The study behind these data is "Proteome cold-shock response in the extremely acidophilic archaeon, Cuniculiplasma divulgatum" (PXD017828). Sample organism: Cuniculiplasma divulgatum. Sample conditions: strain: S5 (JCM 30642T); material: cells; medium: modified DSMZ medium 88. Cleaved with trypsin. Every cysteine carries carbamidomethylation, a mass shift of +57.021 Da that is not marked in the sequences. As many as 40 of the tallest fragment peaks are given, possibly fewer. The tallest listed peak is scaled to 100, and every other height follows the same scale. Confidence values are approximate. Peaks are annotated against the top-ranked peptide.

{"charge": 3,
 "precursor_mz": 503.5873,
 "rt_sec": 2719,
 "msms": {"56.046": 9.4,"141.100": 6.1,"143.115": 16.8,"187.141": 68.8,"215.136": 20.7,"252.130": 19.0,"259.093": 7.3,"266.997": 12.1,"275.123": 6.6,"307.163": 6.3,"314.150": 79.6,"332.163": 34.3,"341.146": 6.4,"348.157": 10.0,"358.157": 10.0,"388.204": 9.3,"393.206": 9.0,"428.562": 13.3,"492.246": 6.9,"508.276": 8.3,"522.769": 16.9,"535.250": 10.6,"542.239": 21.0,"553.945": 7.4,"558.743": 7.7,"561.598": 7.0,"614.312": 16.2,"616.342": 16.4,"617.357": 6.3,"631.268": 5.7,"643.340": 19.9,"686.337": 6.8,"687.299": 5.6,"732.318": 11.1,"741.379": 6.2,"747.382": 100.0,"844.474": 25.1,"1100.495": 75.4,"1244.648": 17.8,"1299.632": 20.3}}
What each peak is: {"y4": 508.276, "y12²⁺": 686.337, "b2": 275.123, "b3": 388.204, "b5²⁺": 307.163, "b9-H2O²⁺": 492.246}
Candidate: HHIPQVSSDFDVK, 0.90
Modified residues: none | Theoretical neutral mass: 1507.7419 Da | Mass error: -1.2 ppm | Explained intensity: 6% | Bonds covered: 5 of 12 | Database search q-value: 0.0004 | Source protein: CBS domain protein (CPM_0356, A0A1N5SXC1) | Protein positions: 75-87 | Stretches of unproven order: P4-Q5, V6-D9, F10-K13